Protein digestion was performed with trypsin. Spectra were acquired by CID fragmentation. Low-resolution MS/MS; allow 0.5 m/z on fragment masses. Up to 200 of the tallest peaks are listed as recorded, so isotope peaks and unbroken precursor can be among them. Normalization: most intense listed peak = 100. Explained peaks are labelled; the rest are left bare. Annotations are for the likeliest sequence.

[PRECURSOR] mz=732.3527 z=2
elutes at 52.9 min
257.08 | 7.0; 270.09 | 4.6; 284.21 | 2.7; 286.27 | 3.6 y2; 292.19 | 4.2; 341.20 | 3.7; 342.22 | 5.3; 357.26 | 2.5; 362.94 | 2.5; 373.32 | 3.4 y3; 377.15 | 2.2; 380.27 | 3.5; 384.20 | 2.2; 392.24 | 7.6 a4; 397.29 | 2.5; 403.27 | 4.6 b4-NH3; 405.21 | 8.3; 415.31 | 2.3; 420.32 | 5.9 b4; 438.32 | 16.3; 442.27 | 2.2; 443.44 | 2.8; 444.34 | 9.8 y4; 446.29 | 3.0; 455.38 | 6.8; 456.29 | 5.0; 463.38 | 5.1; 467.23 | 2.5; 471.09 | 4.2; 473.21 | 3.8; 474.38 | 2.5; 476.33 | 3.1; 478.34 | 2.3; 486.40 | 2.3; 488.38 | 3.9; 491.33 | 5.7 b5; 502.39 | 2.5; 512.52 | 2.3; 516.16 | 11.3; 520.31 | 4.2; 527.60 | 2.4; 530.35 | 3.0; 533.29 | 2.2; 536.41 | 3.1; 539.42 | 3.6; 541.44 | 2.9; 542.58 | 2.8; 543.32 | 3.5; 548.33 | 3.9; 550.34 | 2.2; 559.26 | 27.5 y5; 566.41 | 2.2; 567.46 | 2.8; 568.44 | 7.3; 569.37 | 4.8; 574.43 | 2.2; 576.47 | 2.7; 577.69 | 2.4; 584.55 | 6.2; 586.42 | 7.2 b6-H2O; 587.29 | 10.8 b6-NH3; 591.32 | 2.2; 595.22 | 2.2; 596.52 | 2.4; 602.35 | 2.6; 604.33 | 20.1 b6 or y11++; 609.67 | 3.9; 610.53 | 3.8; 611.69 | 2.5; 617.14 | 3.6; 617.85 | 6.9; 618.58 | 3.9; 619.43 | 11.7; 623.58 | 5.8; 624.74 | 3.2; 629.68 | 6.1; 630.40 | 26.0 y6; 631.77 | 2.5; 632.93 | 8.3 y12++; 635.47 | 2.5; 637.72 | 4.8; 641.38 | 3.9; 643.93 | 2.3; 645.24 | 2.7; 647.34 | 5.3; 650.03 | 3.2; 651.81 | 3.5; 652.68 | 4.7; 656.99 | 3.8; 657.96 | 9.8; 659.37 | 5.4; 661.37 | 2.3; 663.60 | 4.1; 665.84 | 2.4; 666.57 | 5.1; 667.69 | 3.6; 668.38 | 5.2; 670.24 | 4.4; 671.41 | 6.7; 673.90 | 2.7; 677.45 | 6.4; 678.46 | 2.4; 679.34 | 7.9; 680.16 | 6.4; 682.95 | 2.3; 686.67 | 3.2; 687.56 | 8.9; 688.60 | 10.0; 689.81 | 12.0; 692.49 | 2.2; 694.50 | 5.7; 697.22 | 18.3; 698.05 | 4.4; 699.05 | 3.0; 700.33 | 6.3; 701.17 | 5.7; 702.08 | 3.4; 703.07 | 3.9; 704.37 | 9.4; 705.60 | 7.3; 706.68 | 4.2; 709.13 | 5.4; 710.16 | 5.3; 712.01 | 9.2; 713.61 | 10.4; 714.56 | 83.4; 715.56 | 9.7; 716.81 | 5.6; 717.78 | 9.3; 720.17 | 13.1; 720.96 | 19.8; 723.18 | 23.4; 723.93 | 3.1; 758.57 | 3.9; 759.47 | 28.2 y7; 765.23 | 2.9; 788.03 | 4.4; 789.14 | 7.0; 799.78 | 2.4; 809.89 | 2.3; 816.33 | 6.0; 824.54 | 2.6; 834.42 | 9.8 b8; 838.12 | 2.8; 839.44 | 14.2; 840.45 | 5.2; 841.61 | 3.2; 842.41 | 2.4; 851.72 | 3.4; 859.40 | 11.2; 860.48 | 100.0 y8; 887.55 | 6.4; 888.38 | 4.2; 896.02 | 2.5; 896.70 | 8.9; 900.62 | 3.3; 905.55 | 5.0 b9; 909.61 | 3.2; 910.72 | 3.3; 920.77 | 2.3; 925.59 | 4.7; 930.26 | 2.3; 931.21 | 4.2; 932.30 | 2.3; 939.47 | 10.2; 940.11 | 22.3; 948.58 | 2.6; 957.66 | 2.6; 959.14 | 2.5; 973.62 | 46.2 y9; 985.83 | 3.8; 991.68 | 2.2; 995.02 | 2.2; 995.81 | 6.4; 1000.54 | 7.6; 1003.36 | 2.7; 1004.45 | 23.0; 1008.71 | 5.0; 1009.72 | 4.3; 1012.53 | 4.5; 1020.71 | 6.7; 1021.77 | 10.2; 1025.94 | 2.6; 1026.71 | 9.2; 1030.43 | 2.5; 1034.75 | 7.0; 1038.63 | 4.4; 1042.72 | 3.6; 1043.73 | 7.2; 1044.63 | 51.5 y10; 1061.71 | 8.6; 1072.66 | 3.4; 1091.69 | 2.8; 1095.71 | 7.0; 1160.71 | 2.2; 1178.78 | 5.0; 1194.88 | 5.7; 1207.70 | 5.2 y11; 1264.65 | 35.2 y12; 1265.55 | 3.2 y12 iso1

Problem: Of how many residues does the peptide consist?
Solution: 14 residues long.

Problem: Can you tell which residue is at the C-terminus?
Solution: Arginine [R].

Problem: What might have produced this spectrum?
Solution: AQGYAITEADASTR(+10) - confident, 99%